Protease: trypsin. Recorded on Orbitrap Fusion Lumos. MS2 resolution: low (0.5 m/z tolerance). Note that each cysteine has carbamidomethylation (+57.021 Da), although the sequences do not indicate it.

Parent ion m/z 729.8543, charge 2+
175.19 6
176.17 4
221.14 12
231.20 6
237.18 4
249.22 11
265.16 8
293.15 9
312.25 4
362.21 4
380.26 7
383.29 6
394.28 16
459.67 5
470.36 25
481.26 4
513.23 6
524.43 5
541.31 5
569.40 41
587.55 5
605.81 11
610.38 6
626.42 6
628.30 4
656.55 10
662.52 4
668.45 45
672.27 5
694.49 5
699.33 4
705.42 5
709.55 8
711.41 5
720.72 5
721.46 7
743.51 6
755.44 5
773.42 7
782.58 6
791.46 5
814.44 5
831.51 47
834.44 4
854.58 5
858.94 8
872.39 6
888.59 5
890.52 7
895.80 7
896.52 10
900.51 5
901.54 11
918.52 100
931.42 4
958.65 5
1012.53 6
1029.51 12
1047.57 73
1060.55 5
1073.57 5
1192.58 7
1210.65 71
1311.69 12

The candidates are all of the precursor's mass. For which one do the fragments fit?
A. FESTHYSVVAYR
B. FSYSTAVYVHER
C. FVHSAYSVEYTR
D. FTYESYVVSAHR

D, i.e. FTYESYVVSAHR.

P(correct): 99%
Annotated peaks: 918.52 (y8), 1047.57 (y9), 1210.65 (y10), 831.51 (y7), 668.45 (y6), 569.40 (y5), 470.36 (y4), 394.28 (b3-H2O), 1311.69 (y11), 221.14 (a2), 1029.51 (y9-H2O), 605.81 (y10 2+), 249.22 (b2), 901.54 (y8-NH3), 656.55 (y11 2+), 1192.58 (y10-H2O), 890.52 (b7), 773.42 (b6-H2O), 231.20 (b2-H2O), 610.38 (b5-H2O), 175.19 (y1), 872.39 (b7-H2O), 513.23 (a4), 383.29 (y3), 541.31 (b4), 900.51 (y8-H2O), 524.43 (y9 2+), 791.46 (b6), 814.44 (y7-NH3), 628.30 (b5), 312.25 (y2)